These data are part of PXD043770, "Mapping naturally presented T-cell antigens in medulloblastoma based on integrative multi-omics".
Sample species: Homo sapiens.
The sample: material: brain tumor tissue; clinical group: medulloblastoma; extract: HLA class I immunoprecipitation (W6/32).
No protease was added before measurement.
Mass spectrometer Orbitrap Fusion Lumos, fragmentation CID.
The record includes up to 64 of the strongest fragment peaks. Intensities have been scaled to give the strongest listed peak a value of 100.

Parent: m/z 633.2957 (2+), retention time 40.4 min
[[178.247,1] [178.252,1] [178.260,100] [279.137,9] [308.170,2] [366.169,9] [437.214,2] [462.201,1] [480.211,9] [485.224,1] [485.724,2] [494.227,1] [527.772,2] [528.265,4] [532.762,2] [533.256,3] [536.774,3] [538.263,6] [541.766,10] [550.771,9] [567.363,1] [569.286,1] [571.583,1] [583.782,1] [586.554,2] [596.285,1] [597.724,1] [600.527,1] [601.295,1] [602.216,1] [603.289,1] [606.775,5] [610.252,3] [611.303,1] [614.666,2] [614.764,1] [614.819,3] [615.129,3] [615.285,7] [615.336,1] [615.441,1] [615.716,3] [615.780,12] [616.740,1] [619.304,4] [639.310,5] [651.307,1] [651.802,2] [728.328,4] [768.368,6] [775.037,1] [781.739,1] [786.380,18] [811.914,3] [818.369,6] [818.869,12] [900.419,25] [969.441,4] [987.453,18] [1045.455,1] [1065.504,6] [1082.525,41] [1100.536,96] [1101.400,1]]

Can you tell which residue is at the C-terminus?
Methionine, symbol M.

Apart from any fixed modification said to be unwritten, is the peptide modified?
Yes. Modification entry: oxidation on M11.

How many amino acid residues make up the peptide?
11 residues in total.

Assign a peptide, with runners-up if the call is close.
GIHETTFNSIM(+15.99)
Confidence in the match: almost certain

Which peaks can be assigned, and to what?
- 279.14: y2
- 366.17: y3
- 480.21: y4
- 728.33: y6
- 308.17: b3
- 437.21: b4
- 538.26: b5
- 639.31: b6
- 786.38: b7
- 900.42: b8
- 987.45: b9
- 494.23: b9^2+
- 1100.54: b10
- 550.77: b10^2+
- 462.20: y4-H2O
- 610.25: y5-NH3
- 768.37: b7-H2O
- 969.44: b9-H2O
- 485.22: b9-H2O^2+
- 1082.53: b10-H2O
- 541.77: b10-H2O^2+
- 601.30: parent-CH4SO^2+

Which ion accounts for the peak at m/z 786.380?
You are looking at b7 at m/z 786.380, which corresponds to the first 7 residues (GIHETTF), charge 1+.

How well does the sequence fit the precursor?
That is an error of +0.8 ppm, since the calculated m/z is 633.2952.

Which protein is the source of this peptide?
Actin, cytoplasmic 2 (ACTG1, P63261), residues 273 to 283 (not unique: other genes encoding it, 6).

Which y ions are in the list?
y2, y3, y4 and y6.